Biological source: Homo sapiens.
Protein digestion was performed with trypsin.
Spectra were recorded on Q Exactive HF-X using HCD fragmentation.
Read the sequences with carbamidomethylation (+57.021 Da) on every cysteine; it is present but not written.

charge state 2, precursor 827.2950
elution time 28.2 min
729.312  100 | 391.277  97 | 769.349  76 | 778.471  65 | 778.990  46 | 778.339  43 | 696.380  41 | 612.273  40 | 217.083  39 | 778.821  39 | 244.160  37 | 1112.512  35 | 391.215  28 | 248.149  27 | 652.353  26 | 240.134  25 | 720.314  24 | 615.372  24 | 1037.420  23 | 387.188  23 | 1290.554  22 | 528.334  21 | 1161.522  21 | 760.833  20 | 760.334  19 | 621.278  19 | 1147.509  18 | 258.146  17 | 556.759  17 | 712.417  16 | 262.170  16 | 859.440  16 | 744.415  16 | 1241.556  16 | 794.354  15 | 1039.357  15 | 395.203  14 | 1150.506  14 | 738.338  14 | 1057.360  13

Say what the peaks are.
- 217.08: b2
- 391.28: y3
- 528.33: y4
- 615.37: y5
- 744.42: y6
- 859.44: y7

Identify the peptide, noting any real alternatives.
SEES[+79.9663]S[+79.9663]DDESHPLR[+6.0201], fairly high; alternatively S[+79.9663]EES[+79.9663]SDDESHPLR[+6.0201], very low
The fragments leave the site open.

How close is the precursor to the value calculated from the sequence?
The mass error is +3.3 ppm, as the calculated m/z is 827.2923.